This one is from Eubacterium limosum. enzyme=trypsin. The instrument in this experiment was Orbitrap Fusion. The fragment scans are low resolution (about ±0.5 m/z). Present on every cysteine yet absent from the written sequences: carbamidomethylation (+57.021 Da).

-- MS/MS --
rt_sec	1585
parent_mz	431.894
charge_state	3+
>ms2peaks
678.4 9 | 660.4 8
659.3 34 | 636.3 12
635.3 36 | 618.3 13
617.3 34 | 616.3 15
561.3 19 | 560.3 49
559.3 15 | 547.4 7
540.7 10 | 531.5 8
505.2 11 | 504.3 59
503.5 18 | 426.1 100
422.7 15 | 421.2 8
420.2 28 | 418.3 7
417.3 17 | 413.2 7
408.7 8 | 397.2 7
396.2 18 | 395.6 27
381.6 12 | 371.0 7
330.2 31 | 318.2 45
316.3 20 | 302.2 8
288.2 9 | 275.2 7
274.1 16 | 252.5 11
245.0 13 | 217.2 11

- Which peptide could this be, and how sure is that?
  1) KTAMAGVMSEIR (confidence 99%)

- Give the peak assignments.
  y2 at 288.2 | y5²⁺ at 318.2 | b7²⁺ at 330.2 | y3 at 417.3 | precursor-H2O³⁺ at 426.1 | y4 at 504.3 | y4 M+1 at 505.2 | b6 or b11²⁺ at 560.3 | y5-H2O at 617.3 | y5 at 635.3 | y5 M+1 at 636.3 | b7 at 659.3 | b7 M+1 at 660.4

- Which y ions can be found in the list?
  y2, y3, y4 and y5.

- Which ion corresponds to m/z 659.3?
  Ion b7 is the peak at m/z 659.3: the first 7 residues (KTAMAGV), charge 1+.